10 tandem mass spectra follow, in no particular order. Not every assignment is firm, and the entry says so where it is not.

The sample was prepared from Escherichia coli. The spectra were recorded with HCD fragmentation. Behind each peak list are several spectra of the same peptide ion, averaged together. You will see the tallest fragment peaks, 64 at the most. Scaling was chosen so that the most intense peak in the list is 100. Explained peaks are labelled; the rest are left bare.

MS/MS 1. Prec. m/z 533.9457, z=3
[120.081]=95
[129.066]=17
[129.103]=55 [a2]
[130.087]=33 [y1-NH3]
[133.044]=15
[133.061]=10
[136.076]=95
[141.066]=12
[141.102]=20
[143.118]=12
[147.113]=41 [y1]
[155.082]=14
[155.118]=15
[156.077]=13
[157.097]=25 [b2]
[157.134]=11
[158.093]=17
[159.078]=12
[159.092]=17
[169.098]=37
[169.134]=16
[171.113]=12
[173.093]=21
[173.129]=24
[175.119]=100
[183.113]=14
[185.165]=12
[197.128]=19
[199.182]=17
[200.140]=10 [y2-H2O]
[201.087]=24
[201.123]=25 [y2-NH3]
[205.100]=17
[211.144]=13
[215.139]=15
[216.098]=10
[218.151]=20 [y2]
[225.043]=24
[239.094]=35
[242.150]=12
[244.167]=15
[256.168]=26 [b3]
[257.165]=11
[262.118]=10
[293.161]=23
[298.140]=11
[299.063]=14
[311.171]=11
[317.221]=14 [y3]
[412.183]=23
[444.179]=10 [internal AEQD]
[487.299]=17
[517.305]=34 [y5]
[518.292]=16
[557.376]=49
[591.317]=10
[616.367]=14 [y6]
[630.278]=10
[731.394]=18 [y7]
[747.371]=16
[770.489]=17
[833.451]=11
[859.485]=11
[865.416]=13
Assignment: VGVIN[Deamidated]GAEQDVAEVAK
Confidence in the match: 0.99

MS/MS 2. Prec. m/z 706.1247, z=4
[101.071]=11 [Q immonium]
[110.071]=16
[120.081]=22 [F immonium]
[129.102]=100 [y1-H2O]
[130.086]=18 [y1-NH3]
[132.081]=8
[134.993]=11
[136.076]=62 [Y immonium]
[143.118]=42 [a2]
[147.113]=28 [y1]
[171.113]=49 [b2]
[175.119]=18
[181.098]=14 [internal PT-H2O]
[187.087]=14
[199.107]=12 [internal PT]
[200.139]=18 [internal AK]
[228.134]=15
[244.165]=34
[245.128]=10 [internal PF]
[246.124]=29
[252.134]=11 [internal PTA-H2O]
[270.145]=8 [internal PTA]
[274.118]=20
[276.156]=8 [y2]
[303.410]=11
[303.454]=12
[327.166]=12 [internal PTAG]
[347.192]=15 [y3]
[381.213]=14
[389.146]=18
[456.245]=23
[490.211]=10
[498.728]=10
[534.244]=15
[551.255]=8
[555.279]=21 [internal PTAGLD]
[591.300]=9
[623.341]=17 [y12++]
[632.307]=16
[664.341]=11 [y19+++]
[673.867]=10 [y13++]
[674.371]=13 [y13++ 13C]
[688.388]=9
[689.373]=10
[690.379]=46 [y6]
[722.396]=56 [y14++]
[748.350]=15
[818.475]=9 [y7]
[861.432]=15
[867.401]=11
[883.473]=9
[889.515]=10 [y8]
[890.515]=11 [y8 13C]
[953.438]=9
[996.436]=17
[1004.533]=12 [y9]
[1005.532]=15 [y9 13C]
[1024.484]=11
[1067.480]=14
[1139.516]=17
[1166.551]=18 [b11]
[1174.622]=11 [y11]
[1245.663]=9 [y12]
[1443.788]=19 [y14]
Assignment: VAQGYKPSGYN[Deamidated]IVPTAGLDAKPFVAEK
Confidence in the match: 0.98

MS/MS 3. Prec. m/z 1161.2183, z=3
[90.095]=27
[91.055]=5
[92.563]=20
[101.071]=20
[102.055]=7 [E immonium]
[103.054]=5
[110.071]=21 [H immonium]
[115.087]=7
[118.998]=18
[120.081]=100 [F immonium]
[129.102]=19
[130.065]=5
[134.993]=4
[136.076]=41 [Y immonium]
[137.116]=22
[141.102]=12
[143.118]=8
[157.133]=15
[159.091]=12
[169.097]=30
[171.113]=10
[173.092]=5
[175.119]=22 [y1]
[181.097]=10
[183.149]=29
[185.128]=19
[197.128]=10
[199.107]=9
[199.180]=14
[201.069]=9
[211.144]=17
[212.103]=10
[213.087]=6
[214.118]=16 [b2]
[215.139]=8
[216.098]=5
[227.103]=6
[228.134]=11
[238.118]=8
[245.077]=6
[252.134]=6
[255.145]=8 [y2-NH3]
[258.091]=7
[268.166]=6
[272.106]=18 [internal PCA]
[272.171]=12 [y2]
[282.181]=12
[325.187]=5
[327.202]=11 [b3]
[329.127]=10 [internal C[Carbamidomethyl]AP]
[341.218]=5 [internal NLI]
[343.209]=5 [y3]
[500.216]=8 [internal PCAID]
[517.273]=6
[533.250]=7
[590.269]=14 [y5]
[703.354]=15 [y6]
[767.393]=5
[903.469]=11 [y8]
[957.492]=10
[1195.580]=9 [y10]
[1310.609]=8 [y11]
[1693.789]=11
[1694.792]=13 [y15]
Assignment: VNLIGEHTDYNDGFVLPCAIDYQ[Deamidated]TVISC[Carbamidomethyl]APR
Confidence in the match: 0.60
Alternative assignments: VNLIGEHTDYN[Deamidated]DGFVLPCAIDYQTVISC[Carbamidomethyl]APR (0.30)

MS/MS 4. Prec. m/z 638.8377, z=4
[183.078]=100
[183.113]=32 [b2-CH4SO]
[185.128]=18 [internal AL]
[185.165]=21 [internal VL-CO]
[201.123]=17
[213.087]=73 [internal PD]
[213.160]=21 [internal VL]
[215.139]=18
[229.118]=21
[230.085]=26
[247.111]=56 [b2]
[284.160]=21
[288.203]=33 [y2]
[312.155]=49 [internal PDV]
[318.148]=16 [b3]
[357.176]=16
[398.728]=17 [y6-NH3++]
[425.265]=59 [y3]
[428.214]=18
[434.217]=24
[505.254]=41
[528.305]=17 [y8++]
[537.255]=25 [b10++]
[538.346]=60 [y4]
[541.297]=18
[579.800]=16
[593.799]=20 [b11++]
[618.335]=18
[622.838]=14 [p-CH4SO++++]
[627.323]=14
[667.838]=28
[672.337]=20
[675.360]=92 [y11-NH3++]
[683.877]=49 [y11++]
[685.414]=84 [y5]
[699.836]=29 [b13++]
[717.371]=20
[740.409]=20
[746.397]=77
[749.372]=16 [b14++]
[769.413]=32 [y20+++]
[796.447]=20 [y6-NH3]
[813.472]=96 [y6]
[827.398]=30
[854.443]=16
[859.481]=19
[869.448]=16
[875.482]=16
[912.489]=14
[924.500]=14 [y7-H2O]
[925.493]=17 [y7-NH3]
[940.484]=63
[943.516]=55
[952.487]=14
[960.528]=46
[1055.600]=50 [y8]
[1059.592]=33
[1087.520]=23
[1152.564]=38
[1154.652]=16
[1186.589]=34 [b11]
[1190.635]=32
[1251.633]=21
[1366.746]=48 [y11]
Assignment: VM[Oxidation]AEN[Deamidated]GRLNALPDVLEQFIHLR
Confidence in the match: 0.85
Alternative assignments: VM[Oxidation]AENGRLN[Deamidated]ALPDVLEQFIHLR (0.10)

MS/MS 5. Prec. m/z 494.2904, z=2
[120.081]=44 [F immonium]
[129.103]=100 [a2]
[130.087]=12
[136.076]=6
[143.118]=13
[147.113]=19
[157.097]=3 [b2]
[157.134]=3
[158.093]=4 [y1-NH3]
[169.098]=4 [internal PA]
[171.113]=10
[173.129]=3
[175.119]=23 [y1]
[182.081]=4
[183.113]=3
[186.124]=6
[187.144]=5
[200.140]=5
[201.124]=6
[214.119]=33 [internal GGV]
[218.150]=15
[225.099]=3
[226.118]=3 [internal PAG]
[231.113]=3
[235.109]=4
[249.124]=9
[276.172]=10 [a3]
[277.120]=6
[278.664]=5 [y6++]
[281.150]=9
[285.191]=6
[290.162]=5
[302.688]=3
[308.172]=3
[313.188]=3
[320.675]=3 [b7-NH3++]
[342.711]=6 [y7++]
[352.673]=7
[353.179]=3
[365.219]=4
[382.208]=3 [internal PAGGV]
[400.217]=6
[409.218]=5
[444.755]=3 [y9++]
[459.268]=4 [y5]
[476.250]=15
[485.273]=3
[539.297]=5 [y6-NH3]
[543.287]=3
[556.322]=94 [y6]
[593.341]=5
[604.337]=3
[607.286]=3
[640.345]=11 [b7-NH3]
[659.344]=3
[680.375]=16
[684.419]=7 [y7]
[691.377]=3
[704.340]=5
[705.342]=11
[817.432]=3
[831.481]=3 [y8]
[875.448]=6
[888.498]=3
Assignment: VGFKPAGGVR
Confidence in the match: 0.99

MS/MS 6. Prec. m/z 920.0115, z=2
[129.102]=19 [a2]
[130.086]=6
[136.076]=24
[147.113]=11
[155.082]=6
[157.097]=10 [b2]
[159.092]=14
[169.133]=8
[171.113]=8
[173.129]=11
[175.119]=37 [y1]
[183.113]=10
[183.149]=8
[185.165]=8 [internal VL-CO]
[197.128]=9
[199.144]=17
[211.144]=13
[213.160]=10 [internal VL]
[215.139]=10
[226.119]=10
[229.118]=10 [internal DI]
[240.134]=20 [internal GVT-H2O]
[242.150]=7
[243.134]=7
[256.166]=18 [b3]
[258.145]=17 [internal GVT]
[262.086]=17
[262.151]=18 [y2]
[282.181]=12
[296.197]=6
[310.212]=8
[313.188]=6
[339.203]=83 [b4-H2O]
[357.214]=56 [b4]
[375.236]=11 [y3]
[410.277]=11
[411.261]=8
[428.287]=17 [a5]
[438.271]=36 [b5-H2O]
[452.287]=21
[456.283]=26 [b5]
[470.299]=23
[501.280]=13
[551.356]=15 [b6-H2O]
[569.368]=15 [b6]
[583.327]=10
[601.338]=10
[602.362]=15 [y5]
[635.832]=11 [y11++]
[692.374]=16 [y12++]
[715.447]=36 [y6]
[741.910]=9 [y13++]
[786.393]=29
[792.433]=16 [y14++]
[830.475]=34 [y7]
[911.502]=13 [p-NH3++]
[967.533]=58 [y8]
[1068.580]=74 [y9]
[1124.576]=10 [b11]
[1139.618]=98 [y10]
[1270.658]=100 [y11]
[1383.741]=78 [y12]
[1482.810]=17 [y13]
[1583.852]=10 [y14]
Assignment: VGVTVLMATHDINLISR
Confidence in the match: 0.99

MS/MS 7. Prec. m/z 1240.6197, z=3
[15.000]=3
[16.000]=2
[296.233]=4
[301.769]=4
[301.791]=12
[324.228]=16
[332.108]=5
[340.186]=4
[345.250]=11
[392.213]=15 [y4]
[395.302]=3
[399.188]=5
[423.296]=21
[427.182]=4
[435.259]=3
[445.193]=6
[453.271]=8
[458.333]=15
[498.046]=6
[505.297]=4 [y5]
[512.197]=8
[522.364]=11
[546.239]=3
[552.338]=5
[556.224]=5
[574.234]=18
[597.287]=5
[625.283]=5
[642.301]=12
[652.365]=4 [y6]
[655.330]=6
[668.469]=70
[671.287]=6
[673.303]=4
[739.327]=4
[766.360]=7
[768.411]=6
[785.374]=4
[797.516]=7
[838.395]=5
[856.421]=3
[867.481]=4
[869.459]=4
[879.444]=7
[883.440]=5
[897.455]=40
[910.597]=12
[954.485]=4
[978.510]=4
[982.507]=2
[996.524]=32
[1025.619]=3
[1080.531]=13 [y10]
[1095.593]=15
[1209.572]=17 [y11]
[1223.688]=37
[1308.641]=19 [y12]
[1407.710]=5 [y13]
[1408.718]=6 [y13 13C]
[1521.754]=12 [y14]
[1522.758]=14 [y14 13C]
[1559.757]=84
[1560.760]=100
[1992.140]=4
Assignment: VSAAHC[Carbamidomethyl]YKSGIQVRLGEDNINVVEGNEQFISASK
Confidence in the match: 0.60
Alternative assignments: another sequence or form (0.40)

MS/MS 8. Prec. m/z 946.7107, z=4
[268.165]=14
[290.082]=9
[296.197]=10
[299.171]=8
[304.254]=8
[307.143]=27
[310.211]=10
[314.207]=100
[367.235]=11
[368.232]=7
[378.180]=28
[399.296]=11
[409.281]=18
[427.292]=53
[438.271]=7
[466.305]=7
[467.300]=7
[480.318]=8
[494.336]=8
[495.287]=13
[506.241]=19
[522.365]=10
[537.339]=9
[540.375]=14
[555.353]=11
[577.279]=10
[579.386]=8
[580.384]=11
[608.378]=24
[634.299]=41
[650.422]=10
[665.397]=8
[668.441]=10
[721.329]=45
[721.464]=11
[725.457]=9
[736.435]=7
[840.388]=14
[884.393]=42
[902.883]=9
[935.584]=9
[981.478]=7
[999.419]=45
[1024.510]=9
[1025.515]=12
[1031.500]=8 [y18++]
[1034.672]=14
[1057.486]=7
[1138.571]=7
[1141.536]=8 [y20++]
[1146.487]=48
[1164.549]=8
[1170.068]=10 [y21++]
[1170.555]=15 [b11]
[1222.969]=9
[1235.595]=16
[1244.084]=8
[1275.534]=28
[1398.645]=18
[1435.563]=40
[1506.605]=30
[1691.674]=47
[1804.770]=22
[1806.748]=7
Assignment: VLIEATSNQVN[Deamidated]QFGGYTGM[Oxidation]TPADFREFVFTIADK
Confidence in the match: 0.35
Alternative assignments: VLIEATSN[Deamidated]QVNQFGGYTGM[Oxidation]TPADFREFVFTIADK (0.25); another sequence or form (0.40)

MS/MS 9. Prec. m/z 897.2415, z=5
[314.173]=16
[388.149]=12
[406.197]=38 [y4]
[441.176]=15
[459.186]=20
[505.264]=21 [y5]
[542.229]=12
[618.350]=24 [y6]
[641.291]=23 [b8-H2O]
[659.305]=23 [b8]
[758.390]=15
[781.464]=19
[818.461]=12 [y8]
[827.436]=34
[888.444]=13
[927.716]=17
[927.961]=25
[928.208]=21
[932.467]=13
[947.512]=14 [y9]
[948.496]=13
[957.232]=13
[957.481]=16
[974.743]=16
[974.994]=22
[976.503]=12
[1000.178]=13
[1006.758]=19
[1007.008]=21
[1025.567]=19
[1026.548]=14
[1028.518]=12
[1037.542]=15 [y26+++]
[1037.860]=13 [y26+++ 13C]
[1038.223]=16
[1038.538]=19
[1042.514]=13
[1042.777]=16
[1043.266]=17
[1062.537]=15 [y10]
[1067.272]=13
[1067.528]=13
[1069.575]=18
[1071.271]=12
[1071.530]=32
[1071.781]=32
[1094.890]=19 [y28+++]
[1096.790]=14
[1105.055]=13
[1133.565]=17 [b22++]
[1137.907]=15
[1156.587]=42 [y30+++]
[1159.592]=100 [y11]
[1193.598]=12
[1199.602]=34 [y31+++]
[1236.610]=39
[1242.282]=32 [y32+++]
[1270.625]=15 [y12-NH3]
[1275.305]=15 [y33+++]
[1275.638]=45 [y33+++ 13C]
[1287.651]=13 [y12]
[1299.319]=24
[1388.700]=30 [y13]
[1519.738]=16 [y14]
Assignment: VTDGSGAAVQEGQGDLWVKRPNLFNWHMTQPDESILVSDGK
Confidence in the match: 0.90

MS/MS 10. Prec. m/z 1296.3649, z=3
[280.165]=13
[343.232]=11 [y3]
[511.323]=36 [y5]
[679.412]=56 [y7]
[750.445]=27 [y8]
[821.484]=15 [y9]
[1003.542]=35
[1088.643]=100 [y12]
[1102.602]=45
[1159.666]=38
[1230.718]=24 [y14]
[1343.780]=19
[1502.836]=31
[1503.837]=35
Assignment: VKTN[Deamidated]SSSSVLVGPLFGSSAPAPVTVGN[Deamidated]TAAPAVAAPAPAPVK
Confidence in the match: 0.60
Alternative assignments: another sequence or form (0.40)